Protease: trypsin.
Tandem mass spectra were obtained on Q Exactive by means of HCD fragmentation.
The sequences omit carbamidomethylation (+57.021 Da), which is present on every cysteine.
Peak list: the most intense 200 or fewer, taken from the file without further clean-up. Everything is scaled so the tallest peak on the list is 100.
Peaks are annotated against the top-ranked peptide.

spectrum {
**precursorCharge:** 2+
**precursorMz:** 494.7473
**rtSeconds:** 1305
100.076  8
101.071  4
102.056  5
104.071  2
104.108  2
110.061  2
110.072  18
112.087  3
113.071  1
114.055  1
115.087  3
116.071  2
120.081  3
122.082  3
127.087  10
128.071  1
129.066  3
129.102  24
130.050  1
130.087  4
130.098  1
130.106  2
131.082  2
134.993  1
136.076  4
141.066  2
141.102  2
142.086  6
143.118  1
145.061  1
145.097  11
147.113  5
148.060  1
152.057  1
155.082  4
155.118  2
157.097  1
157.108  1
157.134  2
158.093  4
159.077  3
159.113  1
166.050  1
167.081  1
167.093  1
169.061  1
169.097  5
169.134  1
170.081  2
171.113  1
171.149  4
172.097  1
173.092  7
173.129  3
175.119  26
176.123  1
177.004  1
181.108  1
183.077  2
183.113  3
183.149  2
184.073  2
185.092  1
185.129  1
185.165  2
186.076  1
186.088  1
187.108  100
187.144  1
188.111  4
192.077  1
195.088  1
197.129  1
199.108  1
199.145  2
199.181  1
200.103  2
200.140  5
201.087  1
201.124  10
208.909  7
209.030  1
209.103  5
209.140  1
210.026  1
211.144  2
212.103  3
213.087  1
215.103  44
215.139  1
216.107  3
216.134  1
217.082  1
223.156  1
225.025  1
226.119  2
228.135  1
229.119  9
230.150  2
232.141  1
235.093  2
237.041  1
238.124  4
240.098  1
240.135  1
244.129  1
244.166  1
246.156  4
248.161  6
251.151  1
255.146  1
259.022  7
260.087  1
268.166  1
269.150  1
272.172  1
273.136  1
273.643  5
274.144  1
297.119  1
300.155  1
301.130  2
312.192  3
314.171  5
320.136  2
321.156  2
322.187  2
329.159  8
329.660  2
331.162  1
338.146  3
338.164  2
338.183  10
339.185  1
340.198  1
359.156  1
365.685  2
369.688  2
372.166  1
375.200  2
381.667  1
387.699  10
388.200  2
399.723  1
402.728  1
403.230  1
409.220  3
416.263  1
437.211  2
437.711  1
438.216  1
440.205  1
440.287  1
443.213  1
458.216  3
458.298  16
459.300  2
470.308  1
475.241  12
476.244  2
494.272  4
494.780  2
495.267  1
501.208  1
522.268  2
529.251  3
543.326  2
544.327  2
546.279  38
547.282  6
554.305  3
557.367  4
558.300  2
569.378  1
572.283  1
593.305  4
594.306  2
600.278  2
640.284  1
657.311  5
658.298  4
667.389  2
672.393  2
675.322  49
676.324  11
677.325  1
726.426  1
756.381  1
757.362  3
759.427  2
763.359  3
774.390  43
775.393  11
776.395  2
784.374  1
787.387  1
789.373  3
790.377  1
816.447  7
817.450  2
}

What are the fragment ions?
mz,ion
102.056,immonium E
110.072,immonium H
112.087,immonium R-NH3
136.076,immonium Y
157.108,y1-H2O
158.093,y1-NH3
171.149,int VV-CO
173.092,int EA-CO
175.119,y1
176.123,y1 isotope
181.108,int AH-CO
183.077,int EA-H2O
187.108,a2
188.111,a2 isotope
199.145,int VV
201.087,int EA
201.124,int VE-CO
209.103,int AH
215.103,b2
216.107,b2 isotope
229.119,int VE
273.136,int HY-CO
273.643,y4++
274.144,y4++ isotope
300.155,int VEA
301.130,int HY
314.171,b3
320.136,int EAH-H2O
321.156,y2-NH3
329.159,y5-H2O++
329.660,y5-H2O++ isotope
338.146,int EAH
338.164,y5++
338.183,y2
339.185,y2 isotope
372.166,int AHY
387.699,y6++
388.200,y6++ isotope
437.211,int VEAH
438.216,int VEAH isotope
443.213,b4
458.216,y3-NH3
475.241,y3
476.244,y3 isotope
501.208,int EAHY
529.251,y4-NH3
546.279,y4
547.282,y4 isotope
657.311,y5-H2O
658.298,y5-NH3
675.322,y5
676.324,y5 isotope
677.325,y5 2nd isotope
756.381,y6-H2O
757.362,y6-NH3
774.390,y6
775.393,y6 isotope
776.395,y6 2nd isotope

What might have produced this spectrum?
DVVEAHYR (prob. 99%)

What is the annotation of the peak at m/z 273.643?
The peak at m/z 273.643 is assigned to y4++, which represents the last 4 residues (AHYR), charge 2+.

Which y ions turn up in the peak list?
y1, y2, y3, y4, y5 and y6.

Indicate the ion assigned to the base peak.
mz=187.108; ion=a2; description=the first 2 residues (DV), charge 1+, minus CO